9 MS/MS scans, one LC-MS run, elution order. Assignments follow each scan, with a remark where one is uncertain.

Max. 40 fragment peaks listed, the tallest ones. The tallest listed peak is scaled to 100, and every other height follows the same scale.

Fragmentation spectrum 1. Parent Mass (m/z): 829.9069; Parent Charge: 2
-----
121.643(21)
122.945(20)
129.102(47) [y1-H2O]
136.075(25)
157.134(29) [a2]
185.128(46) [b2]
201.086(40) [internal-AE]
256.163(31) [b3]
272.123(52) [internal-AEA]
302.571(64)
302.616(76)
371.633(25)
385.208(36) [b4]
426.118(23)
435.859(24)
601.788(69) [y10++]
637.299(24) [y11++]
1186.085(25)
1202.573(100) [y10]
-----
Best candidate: AIAEAPGLDDKDWEK at M+1
Assignment confidence: fairly confident
Other possibilities: none
PTMs: none
Matched intensity: 61%
Order taken from the database: A1-I2, P6-K15

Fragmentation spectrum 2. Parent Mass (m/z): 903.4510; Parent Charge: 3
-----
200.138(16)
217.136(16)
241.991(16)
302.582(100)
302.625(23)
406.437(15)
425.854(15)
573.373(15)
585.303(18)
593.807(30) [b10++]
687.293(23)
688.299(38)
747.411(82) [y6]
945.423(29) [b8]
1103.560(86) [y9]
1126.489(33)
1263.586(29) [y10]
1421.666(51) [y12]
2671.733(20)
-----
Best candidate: FRPC(cam)APTDKLVGTC(cam)PMQPVYNVR at M+2
Assignment confidence: fairly confident
Other possibilities: none
PTMs: carbamidomethylation on C4 and carbamidomethylation on C14
Matched intensity: 47%
Order taken from the database: F1-D8, K9-L10, G12-T13, P15-Q17, P18-R23

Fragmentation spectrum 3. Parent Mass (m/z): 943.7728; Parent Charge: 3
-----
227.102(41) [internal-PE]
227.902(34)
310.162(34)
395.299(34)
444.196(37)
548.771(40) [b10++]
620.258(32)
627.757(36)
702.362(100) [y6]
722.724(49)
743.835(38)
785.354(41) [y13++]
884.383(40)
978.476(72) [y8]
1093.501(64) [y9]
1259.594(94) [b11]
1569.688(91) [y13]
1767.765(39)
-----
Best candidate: IGGKDPHLN(deam)YYPESYDFEPDETIK at M+1
Assignment confidence: tentative
Other possibilities: none

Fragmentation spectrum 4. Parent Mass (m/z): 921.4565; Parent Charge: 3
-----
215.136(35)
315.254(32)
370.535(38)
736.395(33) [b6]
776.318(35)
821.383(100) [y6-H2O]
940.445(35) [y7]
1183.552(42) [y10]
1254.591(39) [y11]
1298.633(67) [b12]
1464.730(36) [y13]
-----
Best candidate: KPYFTVSSAESTPLAATATW(ox)EDFVK
Assignment confidence: doubtful
Other possibilities: none

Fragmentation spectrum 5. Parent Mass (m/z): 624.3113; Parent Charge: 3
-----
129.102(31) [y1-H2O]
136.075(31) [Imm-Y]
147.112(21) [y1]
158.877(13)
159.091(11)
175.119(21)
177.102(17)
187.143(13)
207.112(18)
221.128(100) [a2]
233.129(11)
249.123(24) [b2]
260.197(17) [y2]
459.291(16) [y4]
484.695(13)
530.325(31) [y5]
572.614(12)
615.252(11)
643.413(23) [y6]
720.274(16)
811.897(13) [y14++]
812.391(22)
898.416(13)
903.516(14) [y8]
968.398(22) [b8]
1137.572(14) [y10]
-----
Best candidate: TFEEINPDPYIAAQLK plus a sodium ion in place of a proton (+21.982 Da), site not determined
Assignment confidence: fairly confident
Other possibilities: none

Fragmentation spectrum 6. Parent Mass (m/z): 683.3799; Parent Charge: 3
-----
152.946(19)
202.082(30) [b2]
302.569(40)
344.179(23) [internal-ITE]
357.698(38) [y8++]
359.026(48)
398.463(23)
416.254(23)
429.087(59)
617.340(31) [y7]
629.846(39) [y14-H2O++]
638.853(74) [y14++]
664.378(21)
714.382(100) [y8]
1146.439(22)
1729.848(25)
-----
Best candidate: SNITELLPPGTPLPGAAATAR at M+1
Assignment confidence: tentative
Other possibilities: none

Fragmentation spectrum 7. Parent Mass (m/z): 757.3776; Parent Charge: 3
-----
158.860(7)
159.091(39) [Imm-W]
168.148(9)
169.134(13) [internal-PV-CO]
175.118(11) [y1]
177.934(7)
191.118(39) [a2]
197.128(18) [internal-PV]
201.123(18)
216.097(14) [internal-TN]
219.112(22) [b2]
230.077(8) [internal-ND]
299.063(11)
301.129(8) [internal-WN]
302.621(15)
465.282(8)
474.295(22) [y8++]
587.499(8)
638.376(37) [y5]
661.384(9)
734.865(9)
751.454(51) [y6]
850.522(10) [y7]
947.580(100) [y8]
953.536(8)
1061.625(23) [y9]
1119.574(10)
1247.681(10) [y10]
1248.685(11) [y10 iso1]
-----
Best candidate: AFTNMNDDLWNPVLNVHLR at M+1
Assignment confidence: fairly confident
Other possibilities: none
PTMs: none
Matched intensity: 78%
Order taken from the database: A1-F2, T3-L9, N15-L18

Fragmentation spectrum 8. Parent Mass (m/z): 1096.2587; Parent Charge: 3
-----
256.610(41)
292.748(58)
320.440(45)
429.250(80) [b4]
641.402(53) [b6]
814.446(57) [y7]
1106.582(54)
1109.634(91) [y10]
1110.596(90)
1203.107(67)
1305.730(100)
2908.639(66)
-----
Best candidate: LPFALVIQPYAALHDSEDPVPVVPDQVISR at M+1
Assignment confidence: tentative
Other possibilities: none

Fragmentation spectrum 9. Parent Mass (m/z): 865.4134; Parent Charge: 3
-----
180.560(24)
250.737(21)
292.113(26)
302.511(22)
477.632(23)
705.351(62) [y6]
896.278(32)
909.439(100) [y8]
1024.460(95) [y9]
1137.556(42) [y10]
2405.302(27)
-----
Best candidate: FSEALLDFTASC(cam)IIDGFSNEISR at M+2
Assignment confidence: tentative
Other possibilities: none

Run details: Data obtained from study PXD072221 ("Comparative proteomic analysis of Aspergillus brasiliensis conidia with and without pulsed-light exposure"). This sample is of Aspergillus brasiliensis CBS 101740 origin. The sample: strain: CBS 101740; material: conidia; treatment: untreated control; dose: 0 J/cm2. The sample was digested using trypsin. Data were collected on Q Exactive HF.